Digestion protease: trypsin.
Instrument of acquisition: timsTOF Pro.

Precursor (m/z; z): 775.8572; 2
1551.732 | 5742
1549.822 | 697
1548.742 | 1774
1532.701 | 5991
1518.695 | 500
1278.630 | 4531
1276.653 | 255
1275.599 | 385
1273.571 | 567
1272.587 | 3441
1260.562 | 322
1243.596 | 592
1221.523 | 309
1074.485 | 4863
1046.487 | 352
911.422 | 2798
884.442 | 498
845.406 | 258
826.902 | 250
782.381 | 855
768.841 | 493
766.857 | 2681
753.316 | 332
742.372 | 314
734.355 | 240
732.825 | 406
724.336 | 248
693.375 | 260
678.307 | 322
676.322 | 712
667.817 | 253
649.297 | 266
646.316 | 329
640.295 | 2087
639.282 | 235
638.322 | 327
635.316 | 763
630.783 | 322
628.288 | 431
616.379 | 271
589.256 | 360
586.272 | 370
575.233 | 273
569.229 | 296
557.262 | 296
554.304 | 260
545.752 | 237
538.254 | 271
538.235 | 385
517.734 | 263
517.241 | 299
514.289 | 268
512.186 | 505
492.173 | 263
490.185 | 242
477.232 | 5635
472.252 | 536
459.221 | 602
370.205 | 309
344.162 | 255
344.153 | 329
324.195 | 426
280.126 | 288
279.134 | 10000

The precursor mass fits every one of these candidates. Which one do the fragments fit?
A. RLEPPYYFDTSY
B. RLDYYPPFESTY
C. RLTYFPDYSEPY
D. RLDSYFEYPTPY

Answer: D
The number of matched b and y ions is 0 for A, 0 for B, 2 for C and 10 for D.

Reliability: 99%
Annotated peaks: 279.13 = y(2); 459.22 = y(4)-H2O; 472.25 = b(4); 477.23 = y(4); 586.27 = b(9)²⁺; 628.29 = b(10)-NH3²⁺; 635.32 = b(5); 640.30 = y(5); 676.32 = b(11)-H2O²⁺; 766.86 = parent-H2O²⁺; 782.38 = b(6); 911.42 = b(7); 1046.49 = a(8); 1074.49 = b(8); 1272.59 = b(10)